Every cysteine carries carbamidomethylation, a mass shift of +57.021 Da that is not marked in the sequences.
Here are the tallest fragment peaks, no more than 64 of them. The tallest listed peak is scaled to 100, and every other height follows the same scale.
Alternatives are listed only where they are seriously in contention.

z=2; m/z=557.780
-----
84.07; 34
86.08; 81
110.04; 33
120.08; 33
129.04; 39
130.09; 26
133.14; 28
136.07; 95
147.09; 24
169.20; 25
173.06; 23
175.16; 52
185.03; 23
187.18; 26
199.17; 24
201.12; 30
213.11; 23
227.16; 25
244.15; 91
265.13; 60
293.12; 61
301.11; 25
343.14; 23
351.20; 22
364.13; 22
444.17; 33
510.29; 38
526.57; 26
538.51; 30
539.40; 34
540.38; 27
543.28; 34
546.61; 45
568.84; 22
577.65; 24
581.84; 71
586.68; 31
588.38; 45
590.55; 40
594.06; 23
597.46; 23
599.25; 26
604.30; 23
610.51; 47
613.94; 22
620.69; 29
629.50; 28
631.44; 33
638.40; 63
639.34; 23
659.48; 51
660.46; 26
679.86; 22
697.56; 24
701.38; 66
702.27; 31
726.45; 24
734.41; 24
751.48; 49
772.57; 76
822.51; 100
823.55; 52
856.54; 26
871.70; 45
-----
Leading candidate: YEALQTSFR - 99%
Modifications: none | Formula: C50H75N13O16 | Share of listed intensity explained: 27% | Bond coverage: 5 of 8 | Species: Toxoplasma gondii | Precursor neutral mass: 1113.545 Da | Order not fixed by the main ion series: Y1-E2, T6-F8
Labelled peaks:
822.51: y7
86.08: imm(L/I)
638.40: y5
293.12: b2
265.13: a2
175.16: y1
823.55: y7 13C
751.48: y6
510.29: y4
120.08: imm(F)
734.41: y6-NH3
639.34: y5 13C
364.13: b3

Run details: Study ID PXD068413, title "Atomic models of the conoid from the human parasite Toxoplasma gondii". The material is from Toxoplasma gondii. Digestion of the proteins employed trypsin. Spectra from Orbitrap Eclipse. The fragment scans are low resolution (about ±0.5 m/z).